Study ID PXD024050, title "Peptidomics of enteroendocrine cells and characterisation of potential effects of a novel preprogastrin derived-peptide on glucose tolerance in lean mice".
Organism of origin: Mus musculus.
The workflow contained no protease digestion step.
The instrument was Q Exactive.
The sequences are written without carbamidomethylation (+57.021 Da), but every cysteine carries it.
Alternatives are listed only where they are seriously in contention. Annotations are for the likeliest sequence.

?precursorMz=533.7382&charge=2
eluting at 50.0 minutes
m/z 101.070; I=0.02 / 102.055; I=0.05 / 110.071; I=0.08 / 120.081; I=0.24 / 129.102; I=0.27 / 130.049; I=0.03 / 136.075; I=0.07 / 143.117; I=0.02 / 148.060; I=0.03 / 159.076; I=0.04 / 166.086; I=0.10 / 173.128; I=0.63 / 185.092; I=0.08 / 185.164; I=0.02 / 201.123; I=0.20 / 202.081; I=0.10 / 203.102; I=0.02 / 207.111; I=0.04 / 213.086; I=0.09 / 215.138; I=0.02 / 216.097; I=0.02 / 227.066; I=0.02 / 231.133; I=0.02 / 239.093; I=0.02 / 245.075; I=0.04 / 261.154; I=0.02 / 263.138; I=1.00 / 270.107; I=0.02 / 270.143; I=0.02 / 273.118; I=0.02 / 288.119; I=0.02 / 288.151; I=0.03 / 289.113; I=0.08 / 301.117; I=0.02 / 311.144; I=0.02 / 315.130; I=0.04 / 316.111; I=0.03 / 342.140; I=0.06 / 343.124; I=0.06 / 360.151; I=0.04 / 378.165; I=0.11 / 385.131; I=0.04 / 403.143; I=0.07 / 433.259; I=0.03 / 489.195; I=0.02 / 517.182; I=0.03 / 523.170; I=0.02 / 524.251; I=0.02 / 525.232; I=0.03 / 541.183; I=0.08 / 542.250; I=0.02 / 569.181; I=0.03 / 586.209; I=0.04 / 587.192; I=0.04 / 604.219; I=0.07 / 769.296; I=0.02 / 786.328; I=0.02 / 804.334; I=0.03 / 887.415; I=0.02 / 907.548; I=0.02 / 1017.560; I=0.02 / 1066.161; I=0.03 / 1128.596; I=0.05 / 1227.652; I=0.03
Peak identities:
- 263.138: y2
- 173.128: a2
- 120.081: Imm-F
- 201.123: b2
- 378.165: y3
- 202.081: SN internal
- 166.086: y1
- 213.086: DP internal
- 185.092: DP-CO internal
- 289.113: SNS internal
- 403.143: SAED internal
- 102.055: Imm-E
- 360.151: y3-H2O
- 159.076: SA internal
- 245.075: ED internal
- 804.334: b8
- 316.111: AED internal
- 288.151: b3
- 270.143: b3-H2O
- 542.250: b6-H2O
- 786.328: b8-H2O
- 288.119: SAE internal
- 489.195: y4-H2O
- 227.066: ED-H2O internal
- 270.107: SAE-H2O internal
- 273.118: NSA internal
Proposed peptide: SISNSAEDPF
Match probability: 0.98
Could also be: -
Monoisotopic mass: 1065.4615 Da
Precursor mass error: +0.4 ppm
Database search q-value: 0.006
Residues the ladder does not order: S1-I2, N4-E7